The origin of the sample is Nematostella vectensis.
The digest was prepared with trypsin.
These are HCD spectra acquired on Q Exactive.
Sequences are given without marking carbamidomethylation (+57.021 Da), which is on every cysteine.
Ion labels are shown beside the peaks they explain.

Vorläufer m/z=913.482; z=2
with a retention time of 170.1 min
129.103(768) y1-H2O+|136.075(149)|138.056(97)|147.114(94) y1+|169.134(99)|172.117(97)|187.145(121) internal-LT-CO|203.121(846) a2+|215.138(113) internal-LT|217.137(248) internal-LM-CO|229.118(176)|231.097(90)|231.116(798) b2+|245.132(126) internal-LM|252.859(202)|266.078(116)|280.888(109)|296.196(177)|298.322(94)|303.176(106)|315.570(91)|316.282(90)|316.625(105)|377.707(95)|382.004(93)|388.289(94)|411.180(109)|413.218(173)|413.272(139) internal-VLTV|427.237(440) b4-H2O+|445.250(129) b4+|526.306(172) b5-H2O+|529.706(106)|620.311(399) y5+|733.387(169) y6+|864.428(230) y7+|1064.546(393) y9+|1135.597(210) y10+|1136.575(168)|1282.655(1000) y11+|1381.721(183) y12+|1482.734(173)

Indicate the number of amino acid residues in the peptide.
Residues: 16.

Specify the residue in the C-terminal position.
Lysine, symbol K.

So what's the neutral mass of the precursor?
1824.949 Da. Working: subtract the proton mass 1.00728 from the m/z, then multiply by 2.

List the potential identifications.
MVLTVFASLMLCALEK (99%)

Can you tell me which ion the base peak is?
At m/z 1282.655: y11+, corresponding to the last 11 residues (FASLMLCALEK), charge 1+.

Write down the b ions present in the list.
b2 and b4.